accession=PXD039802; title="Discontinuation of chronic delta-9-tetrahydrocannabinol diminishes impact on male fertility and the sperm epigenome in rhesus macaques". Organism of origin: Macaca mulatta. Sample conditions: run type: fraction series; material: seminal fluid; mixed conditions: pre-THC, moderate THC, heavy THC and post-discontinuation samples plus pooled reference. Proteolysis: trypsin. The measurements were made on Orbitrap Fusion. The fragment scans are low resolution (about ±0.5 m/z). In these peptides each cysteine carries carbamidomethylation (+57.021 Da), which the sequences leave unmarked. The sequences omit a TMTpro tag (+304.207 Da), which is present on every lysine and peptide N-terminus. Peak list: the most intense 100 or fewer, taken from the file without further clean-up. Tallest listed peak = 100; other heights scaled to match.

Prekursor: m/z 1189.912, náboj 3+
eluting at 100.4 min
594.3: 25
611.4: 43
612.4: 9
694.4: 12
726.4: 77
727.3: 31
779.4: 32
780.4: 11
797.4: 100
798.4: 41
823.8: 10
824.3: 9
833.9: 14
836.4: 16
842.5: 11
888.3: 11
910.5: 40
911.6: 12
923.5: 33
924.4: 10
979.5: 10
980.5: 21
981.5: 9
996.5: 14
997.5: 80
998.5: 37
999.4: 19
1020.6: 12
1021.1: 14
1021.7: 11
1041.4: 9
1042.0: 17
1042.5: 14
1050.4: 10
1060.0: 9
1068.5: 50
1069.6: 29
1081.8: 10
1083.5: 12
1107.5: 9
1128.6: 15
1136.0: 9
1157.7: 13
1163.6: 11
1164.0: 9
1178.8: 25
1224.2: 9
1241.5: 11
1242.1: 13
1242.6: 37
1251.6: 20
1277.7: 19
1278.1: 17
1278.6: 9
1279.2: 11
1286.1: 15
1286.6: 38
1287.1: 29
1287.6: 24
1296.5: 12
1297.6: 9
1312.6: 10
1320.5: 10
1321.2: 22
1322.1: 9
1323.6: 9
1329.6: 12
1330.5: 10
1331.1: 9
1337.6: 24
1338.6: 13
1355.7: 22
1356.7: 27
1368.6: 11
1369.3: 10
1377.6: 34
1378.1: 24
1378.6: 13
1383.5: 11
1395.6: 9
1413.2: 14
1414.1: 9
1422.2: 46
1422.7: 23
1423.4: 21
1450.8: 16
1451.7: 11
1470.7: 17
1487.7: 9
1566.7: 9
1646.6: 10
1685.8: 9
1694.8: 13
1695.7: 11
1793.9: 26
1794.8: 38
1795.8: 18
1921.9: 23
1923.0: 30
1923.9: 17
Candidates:
- AAFGQGSGPIM[+15.9949]LDEVQCMGTEASLADCK | confident
Modified residues: oxidation on M11 | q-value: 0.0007 | Neutral mass: 3566.714 Da | Order not fixed by the main ion series: A1-F3, G4-Q5, P9-M11, D13-E14, G19-E21, C27-K28
Peaks accounted for: 594.3 is b_3+ | 611.4 is y_2+ | 612.4 is y_2+ isotope | 726.4 is y_3+ | 727.3 is y_3+ isotope | 779.4 is b_5+ | 780.4 is b_5+ isotope | 797.4 is y_4+ | 798.4 is y_4+ isotope | 823.8 is y_12++ | 836.4 is b_6+ | 910.5 is y_5+ | 911.6 is y_5+ isotope | 923.5 is b_7+ | 924.4 is b_7+ isotope | 979.5 is y_6-H2O+ | 980.5 is b_8+ | 981.5 is b_8+ isotope | 997.5 is y_6+ | 998.5 is y_6+ isotope | 1042.0 is b_17++ | 1060.0 is y_16++ | 1068.5 is y_7+ | 1069.6 is y_7+ isotope | 1320.5 is b_23-H2O++ or b_11-NH3+ | 1323.6 is y_21++ | 1329.6 is b_23++ | 1337.6 is b_11+ | 1355.7 is y_10+ | 1395.6 is y_23++ | 1422.2 is b_25++ | 1450.8 is b_12+ | 1451.7 is b_12+ isotope | 1487.7 is y_25++ | 1646.6 is y_12+ | 1694.8 is b_14+ | 1695.7 is b_14+ isotope | 1793.9 is b_15+ | 1921.9 is b_16+ | 1923.0 is b_16+ isotope